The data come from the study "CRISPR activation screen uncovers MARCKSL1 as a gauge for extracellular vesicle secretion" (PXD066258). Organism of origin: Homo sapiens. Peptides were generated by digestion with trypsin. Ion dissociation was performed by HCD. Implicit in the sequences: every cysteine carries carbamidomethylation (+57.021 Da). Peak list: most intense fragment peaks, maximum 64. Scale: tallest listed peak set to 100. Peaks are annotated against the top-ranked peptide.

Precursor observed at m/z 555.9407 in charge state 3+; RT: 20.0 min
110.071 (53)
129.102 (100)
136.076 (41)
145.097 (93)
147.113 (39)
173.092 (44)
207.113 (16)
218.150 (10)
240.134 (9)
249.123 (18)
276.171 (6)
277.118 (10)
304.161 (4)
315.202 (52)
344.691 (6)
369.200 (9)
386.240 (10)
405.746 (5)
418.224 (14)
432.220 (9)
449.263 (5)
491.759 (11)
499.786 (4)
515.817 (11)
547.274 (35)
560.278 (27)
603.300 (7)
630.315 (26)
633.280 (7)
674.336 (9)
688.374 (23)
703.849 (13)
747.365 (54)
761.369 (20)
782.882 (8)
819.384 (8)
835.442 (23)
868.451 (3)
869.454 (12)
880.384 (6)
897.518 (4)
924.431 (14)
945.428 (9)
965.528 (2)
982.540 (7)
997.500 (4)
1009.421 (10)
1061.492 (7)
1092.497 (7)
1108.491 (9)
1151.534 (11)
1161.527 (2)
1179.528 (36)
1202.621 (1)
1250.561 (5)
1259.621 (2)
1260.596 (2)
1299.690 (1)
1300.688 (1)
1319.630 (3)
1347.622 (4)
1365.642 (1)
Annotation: [(147.113, "y1 +K"), (218.150, "y2 +A"), (315.202, "y3 +P"), (386.240, "y4 +A"), (1259.621, "y12"), (630.315, "y12++"), (703.849, "y13++ +F"), (747.365, "y14++ +S"), (782.882, "y15++ +A"), (173.092, "b2 +TA"), (129.102, "y1-H2O"), (145.097, "a2"), (240.134, "int APA")]
Proposed sequence: TASFSESRADEVAPAK (0.99)
Cleavages seen: 8 of 15
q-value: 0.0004
Neutral mass: 1664.800 Da
Order not fixed by the main ion series: S5-V12